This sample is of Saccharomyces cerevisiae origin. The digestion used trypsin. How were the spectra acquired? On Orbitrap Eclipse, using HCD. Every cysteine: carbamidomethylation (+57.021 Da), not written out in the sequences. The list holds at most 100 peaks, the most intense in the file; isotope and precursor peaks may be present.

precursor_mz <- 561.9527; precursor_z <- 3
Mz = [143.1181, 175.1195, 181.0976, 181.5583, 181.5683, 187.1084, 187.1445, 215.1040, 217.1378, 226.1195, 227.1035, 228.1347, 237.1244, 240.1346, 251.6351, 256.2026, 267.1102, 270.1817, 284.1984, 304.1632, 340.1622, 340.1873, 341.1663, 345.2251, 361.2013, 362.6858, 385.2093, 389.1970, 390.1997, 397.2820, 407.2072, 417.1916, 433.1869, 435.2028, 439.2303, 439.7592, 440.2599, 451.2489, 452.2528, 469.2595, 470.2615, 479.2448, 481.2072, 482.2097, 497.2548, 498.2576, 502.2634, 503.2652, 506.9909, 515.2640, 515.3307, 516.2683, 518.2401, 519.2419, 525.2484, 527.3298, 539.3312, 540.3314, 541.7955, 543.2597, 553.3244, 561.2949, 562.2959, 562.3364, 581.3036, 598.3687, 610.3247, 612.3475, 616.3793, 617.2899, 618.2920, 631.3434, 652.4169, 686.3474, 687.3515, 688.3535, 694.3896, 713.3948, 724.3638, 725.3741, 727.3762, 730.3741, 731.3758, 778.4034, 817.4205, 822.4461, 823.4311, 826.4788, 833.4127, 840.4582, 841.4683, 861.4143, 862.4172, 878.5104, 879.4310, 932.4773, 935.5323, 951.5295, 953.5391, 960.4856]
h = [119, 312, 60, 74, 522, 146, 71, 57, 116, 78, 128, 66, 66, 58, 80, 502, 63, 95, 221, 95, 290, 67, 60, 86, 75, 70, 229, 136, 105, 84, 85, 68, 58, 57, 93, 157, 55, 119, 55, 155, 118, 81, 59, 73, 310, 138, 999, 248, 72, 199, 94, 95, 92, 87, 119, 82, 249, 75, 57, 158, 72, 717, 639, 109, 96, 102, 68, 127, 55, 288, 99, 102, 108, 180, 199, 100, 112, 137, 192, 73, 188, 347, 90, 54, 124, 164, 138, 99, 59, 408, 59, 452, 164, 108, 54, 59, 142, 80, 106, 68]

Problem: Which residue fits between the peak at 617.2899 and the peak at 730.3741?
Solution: Observed 113.0842, residue mass 113.0841, matched to leucine or isoleucine (L/I).

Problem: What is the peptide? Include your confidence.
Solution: DVK[Acetyl]PQNVMIDPTER
Conf.: very strong

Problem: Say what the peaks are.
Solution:
  143.1181 imm(K(ac))
  175.1195 y(1)
  187.1084 a(2)
  215.1040 b(2)
  251.6351 y(4)++
  304.1632 y(2)
  340.1622 int PQN
  341.1663 int PQN iso1
  362.6858 b(6)++
  385.2093 b(3)
  439.2303 int PQNV
  502.2634 y(4)
  503.2652 y(4) iso1
  610.3247 b(5)
  617.2899 y(5)
  618.2920 y(5) iso1
  724.3638 b(6)
  730.3741 y(6)
  731.3758 y(6) iso1
  823.4311 b(7)
  861.4143 y(7)
  862.4172 y(7) iso1
  960.4856 y(8)

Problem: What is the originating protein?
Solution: Casein kinase II subunit alpha' (CKA2, P19454), residues 167 to 180.

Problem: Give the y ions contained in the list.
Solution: y1, y2, y4, y5, y6, y7 and y8.